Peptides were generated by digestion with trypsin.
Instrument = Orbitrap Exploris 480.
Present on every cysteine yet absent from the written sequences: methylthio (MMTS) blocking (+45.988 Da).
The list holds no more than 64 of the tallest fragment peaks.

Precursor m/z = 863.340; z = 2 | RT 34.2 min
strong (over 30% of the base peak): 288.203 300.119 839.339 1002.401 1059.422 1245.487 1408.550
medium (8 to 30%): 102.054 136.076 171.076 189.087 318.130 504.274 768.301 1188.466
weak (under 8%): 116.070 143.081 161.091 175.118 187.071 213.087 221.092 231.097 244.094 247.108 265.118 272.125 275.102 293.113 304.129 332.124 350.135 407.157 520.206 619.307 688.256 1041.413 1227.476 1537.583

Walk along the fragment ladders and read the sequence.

With m/z 863.340 and charge 2+, the precursor has a neutral mass of 1724.665 Da.

y ladder (C-terminus first), start = water + proton (19.018):
y1 175.118: +156.100 = R
y2 288.203: +113.085 = L/I
y4 504.274: +216.071 = tentatively D + T, or E + S, order unknown
y5 619.307: +115.033 = D
y6 768.301: +148.994 = C(+45.99)
y7 839.339: +71.038 = A
y8 1002.401: +163.062 = Y
y9 1059.422: +57.021 = G
y10 1188.466: +129.044 = E
y11 1245.487: +57.021 = G
y12 1408.550: +163.063 = Y
y13 1537.583: +129.033 = E
Delta (MH+ - last y): 188.09 = tentatively S + T, order unknown

b series from the N-terminal end, starting value H+ (1.007):
b2 189.087: +188.080 = tentatively G + M, or S + T, order unknown
b3 318.130: +129.043 = E

Reading, N- to C-terminus: <188.080>EYGEGYACD<216.071>LR (unresolved stretches are given as masses). L = Leu or Ile.

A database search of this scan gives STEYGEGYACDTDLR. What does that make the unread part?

- ST: calculated 188.080, observed 188.080
- TD: calculated 216.075, observed 216.071
Its calculated mass is 1724.666 Da, and the precursor gives 1724.665.

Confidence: very strong
Labelled peaks: 102.054: imm E | 136.076: imm Y | 161.091: a2 | 171.076: b2-H2O | 175.118: y1 | 187.071: internal-GE | 189.087: b2 | 213.087: internal-TE-H2O | 221.092: internal-YG | 231.097: internal-TE | 244.094: internal-GEG | 265.118: internal-EY-CO | 275.102: internal-EY-H2O | 288.203: y2 | 293.113: internal-EY | 300.119: b3-H2O | 318.130: b3 | 332.124: internal-EYG-H2O | 350.135: internal-EYG | 407.157: internal-YGEG | 504.274: y4 | 520.206: b5-H2O | 619.307: y5 | 768.301: y6 | 839.339: y7 | 1002.401: y8 | 1041.413: y9-H2O | 1059.422: y9 | 1188.466: y10 | 1227.476: y11-H2O | 1245.487: y11 | 1408.550: y12 | 1537.583: y13